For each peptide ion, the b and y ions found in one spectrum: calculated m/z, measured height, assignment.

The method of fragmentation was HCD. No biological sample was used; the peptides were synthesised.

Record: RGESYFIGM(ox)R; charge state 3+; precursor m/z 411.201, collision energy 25
161.581   0.01 <y2++>
175.119   0.05 <y1>
190.092   0.01 <y3++>
214.130   0.01 <b2>
215.606   0.01 <b4++>
246.634   0.12 <y4++>
297.138   0.01 <b5++>
320.168   0.05 <y5++>
322.154   0.03 <y2>
343.172   0.05 <b3>
370.672   0.01 <b6++>
379.176   1.00 <y3>
401.699   0.01 <y6++>
430.204   0.40 <b4>
492.260   0.60 <y4>
593.268   0.97 <b5>
639.328   0.17 <y5>
740.336   0.54 <b6>
802.392   0.01 <y6>
853.420   0.01 <b7>

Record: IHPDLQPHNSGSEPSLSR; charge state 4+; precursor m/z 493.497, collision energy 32
175.119   0.10 <y1>
188.121   0.01 <y3++>
251.150   1.00 <b2>
262.151   0.17 <y2>
280.164   0.68 <y5++>
348.203   0.01 <b3>
352.690   0.01 <b6++>
375.235   0.23 <y3>
388.201   0.01 <y7++>
462.267   0.58 <y4>
469.746   0.01 <b8++>
526.767   0.02 <b9++>
559.320   0.71 <y5>
570.283   0.02 <b10++>
574.280   0.01 <y16+++>
576.314   0.03 <b5>
585.779   0.02 <y11++>
598.794   0.05 <b11++>
634.305   0.04 <y12++>
642.310   0.06 <b12++>
698.334   0.02 <y13++>
704.373   0.04 <b6>
706.831   0.05 <b13++>
775.394   0.01 <y7>
812.390   0.01 <y15++>
832.416   0.01 <y8>
919.448   0.01 <y9>
929.446   0.02 <y17++>
938.484   0.01 <b8>
1033.491   0.10 <y10>

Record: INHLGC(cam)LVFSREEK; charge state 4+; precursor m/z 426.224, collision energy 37
147.113   0.13 <y1>
276.155   0.07 <y2>
324.669   0.03 <y5++>
348.168   0.16 <b6++>
365.193   0.43 <b3>
398.203   0.22 <y6++>
405.198   0.09 <y3>
447.738   0.11 <y7++>
478.277   0.04 <b4>
492.254   0.09 <y12+++>
504.280   0.01 <y8++>
535.299   0.09 <b5>
561.299   0.06 <y4>
612.806   0.02 <y10++>
648.331   0.48 <y5>
695.329   0.22 <b6>
778.388   0.17 <b13++>
795.400   1.00 <y6>
808.413   0.02 <b7>
894.468   0.31 <y7>
1007.552   0.07 <y8>
1224.604   0.01 <y10>

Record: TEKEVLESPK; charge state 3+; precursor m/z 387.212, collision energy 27
147.113   0.18 <y1>
166.102   0.02 <y3++>
230.624   0.03 <y4++>
231.098   0.15 <b2>
244.166   0.85 <y2>
244.621   0.03 <b4++>
287.166   0.13 <y5++>
294.155   0.03 <b5++>
331.198   0.63 <y3>
336.700   0.23 <y6++>
350.697   0.02 <b6++>
359.193   0.09 <b3>
401.221   0.01 <y7++>
458.735   0.01 <b8++>
460.240   1.00 <y4>
465.269   0.24 <y8++>
488.235   0.38 <b4>
529.790   0.11 <y9++>
573.324   0.61 <y5>
587.304   0.66 <b5>
672.393   0.14 <y6>
700.388   0.07 <b6>
801.435   0.17 <y7>
829.430   0.01 <b7>

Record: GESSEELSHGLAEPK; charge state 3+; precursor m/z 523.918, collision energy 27
147.113   0.01 <y1>
187.071   0.31 <b2>
244.166   0.25 <y2>
274.103   0.04 <b3>
361.135   0.01 <b4>
373.208   0.01 <y3>
376.208   0.02 <y7++>
419.725   0.04 <y8++>
444.245   0.02 <y4>
476.267   0.06 <y9++>
490.178   0.01 <b5>
540.788   0.11 <y10++>
557.329   0.01 <y5>
605.309   0.15 <y11++>
614.351   0.05 <y6>
648.825   0.26 <y12++>
692.341   1.00 <y13++>
751.410   0.04 <y7>
838.442   0.06 <y8>
951.526   0.02 <y9>
1080.568   0.01 <y10>
1209.611   0.01 <y11>

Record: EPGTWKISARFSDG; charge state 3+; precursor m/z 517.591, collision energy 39
191.066   0.09 <y2>
227.103   0.02 <b2>
490.762   0.05 <y9++>
581.268   0.09 <y5>
652.305   0.24 <y6>
739.337   1.00 <y7>
852.421   0.60 <y8>
980.516   0.16 <y9>
1166.595   0.03 <y10>

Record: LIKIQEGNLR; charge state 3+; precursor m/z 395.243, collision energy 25
175.119   0.03 <y1>
201.627   0.01 <y3++>
227.175   0.05 <b2>
230.137   0.01 <y4++>
288.203   0.02 <y2>
298.710   0.01 <b5++>
355.270   0.05 <b3>
358.688   0.01 <y6++>
363.231   0.01 <b6++>
391.742   0.01 <b7++>
402.246   0.04 <y3>
415.230   0.01 <y7++>
459.267   0.18 <y4>
468.354   0.01 <b4>
479.277   1.00 <y8++>
535.819   0.75 <y9++>
588.310   0.17 <y5>
596.413   0.01 <b5>
716.369   0.25 <y6>
829.453   0.33 <y7>
896.520   0.01 <b8>
957.548   0.01 <y8>

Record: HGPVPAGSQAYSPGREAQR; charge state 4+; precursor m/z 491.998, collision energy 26
175.119   0.04 <y1>
195.088   0.02 <b2>
244.634   0.10 <b5++>
280.153   0.08 <b6++>
308.664   0.07 <b7++>
352.180   0.06 <b8++>
391.209   0.47 <b4>
407.220   0.09 <y7++>
416.209   0.05 <b9++>
421.546   0.03 <y11+++>
450.557   0.04 <y12+++>
450.736   0.18 <y8++>
451.728   0.06 <b10++>
525.594   0.11 <y15+++>
532.268   0.57 <y9++>
533.259   0.05 <b11++>
559.299   0.16 <b6>
567.786   1.00 <y10++>
576.775   0.04 <b12++>
616.320   0.23 <b7>
631.815   0.36 <y11++>
675.331   0.12 <y12++>
703.352   0.08 <b8>
703.842   0.24 <y13++>
739.361   0.11 <y14++>
831.411   0.06 <b9>

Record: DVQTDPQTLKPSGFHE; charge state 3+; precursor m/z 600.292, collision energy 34
148.060   0.21 <y1>
215.103   0.35 <b2>
285.119   0.38 <y2>
337.151   0.06 <y6++>
343.161   0.10 <b3>
401.198   0.06 <y7++>
432.188   0.04 <y3>
444.209   0.02 <b4>
457.740   0.01 <y8++>
489.209   0.05 <y4>
508.264   0.06 <y9++>
563.791   0.06 <b10++>
572.293   0.06 <y10++>
576.241   0.05 <y5>
612.317   0.11 <b11++>
620.820   1.00 <y11++>
655.833   0.02 <b12++>
673.294   0.63 <y6>
678.333   0.14 <y12++>
728.857   0.13 <y13++>
792.886   0.04 <y14++>
801.389   0.17 <y7>
914.473   0.08 <y8>
1015.521   0.13 <y9>
1126.574   0.02 <b10>
1143.579   0.02 <y10>
1240.632   0.07 <y11>

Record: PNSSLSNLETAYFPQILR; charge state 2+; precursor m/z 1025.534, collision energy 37
175.119   0.42 <y1>
212.103   0.83 <b2>
288.203   0.15 <y2>
299.135   0.57 <b3>
386.167   0.31 <b4>
401.287   0.10 <y3>
499.251   0.08 <b5>
529.346   0.02 <y4>
586.283   0.04 <b6>
626.398   0.94 <y5>
700.326   0.08 <b7>
773.467   0.53 <y6>
813.410   0.07 <b8>
936.530   0.51 <y7>
1007.567   0.58 <y8>
1108.615   0.97 <y9>
1237.658   1.00 <y10>
1350.742   0.51 <y11>
1464.785   0.45 <y12>
1551.817   0.77 <y13>
1664.901   0.19 <y14>
1751.933   0.11 <y15>
1838.965   0.14 <y16>

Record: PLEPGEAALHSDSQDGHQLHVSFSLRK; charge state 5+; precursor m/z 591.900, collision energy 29
147.113   0.13 <y1>
211.144   1.00 <b2>
325.191   0.05 <y8+++>
325.703   0.05 <y5++>
340.187   0.91 <b3>
369.219   0.10 <y6++>
416.298   0.04 <y3>
418.753   0.24 <y7++>
451.258   0.07 <y11+++>
470.265   0.32 <y12+++>
487.283   0.10 <y8++>
494.261   0.05 <b5>
503.330   0.17 <y4>
508.264   0.11 <b10++>
543.825   0.07 <y9++>
580.304   0.27 <y15+++>
607.854   0.09 <y10++>
618.647   0.07 <y16+++>
623.304   0.24 <b6>
623.950   0.06 <b18+++>
647.657   0.22 <y17+++>
650.398   0.23 <y5>
652.810   0.06 <b13++>
661.645   0.10 <b19+++>
676.383   0.16 <y11++>
693.344   0.59 <y18+++>
694.341   0.31 <b7>
704.894   0.15 <y12++>
707.331   0.27 <b20+++>
731.038   0.12 <y19+++>
737.430   0.62 <y6>
754.717   0.16 <y20+++>
762.408   0.20 <y13++>
765.378   0.16 <b8>
774.352   0.13 <b15++>
778.396   0.27 <y21+++>
821.411   0.06 <y22+++>
836.499   0.11 <y7>
840.418   0.23 <y23+++>
869.953   0.09 <y15++>
872.769   0.23 <y24+++>
970.982   0.12 <y17++>

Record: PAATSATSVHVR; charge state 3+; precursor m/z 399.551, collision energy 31
169.097   0.59 <b2>
175.119   1.00 <y1>
206.127   0.25 <y3++>
240.134   0.42 <b3>
274.187   0.24 <y2>
341.182   0.19 <b4>
349.701   0.23 <y6++>
411.246   0.83 <y3>
428.735   0.27 <y8++>
479.259   0.23 <y9++>
510.315   0.35 <y4>
597.347   0.81 <y5>
698.394   0.60 <y6>
769.432   0.45 <y7>
856.464   0.46 <y8>

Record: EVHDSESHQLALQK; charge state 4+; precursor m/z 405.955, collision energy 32
138.089   0.03 <y2++>
147.113   0.79 <y1>
194.631   0.08 <y3++>
230.150   0.03 <y4++>
275.171   0.55 <y2>
366.177   0.05 <b3>
388.255   1.00 <y3>
419.251   0.08 <y7++>
459.293   0.45 <y4>
461.188   0.64 <b8++>
462.767   0.20 <y8++>
464.900   0.07 <y12+++>
481.204   0.05 <b4>
525.218   0.12 <b9++>
527.288   0.02 <y9++>
568.236   0.04 <b5>
572.377   0.17 <y5>
581.760   0.05 <b10++>
628.318   0.05 <y11++>
700.435   0.16 <y6>
784.311   0.04 <b7>
921.370   0.02 <b8>

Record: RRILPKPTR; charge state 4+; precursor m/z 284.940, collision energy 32
157.108   0.88 <b2++>
175.119   0.85 <y1>
187.113   0.11 <y3++>
213.650   0.36 <b3++>
270.192   0.53 <b4++>
276.167   0.82 <y2>
313.210   0.18 <b2>
373.219   1.00 <y3>
382.766   0.11 <b6++>
426.294   0.07 <b3>